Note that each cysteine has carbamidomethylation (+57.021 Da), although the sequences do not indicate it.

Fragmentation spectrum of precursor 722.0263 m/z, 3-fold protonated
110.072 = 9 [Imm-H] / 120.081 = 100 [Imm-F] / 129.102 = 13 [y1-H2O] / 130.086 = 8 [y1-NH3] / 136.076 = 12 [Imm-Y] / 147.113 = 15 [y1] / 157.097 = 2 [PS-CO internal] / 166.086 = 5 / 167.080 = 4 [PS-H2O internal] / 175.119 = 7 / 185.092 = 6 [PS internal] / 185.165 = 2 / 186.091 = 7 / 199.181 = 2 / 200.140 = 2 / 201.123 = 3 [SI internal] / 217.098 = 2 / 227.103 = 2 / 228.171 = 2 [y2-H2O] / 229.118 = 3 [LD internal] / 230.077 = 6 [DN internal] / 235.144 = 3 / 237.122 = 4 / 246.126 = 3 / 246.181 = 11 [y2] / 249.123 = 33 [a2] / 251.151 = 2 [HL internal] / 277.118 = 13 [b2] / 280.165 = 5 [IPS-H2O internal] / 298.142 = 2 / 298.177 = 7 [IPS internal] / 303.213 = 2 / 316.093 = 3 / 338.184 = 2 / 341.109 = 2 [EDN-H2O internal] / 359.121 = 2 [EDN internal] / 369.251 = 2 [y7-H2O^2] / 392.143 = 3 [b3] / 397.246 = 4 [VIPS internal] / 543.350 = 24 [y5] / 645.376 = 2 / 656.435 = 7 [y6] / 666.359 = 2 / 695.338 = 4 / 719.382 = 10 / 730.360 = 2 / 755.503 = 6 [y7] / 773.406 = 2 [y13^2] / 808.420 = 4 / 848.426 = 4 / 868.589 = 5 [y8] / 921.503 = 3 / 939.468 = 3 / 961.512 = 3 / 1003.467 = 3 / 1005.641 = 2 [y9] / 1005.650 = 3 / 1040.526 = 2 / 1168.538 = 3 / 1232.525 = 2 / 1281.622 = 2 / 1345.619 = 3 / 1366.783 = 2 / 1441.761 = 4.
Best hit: FEDNLDDYM[Oxidation]HLVIPSIVK
ID confidence: secure, 99%
Molecular formula: C98H150N22O31S; Calculated mass: 2163.0558 Da; Precursor error: +0.6 ppm; Intensity explained: 74%; Bonds covered: 10 of 17; Precursor neutral mass: 2163.057 Da; Order not shown by the fragments: F1-E2, N4-L5, D6-M9, P14-I16

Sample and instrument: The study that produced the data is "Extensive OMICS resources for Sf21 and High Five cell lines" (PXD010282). Organisms in this study: Spodoptera frugiperda and Trichoplusia ni. Sample details: strain: Sf21; material: cells; extract: tryptic peptides, high pH reversed-phase prefractionated; method: MaxQuant Andromeda peak list, HCD FTMS. The digest was prepared with trypsin. The software merged each recognised isotope cluster into one peak at charge 1.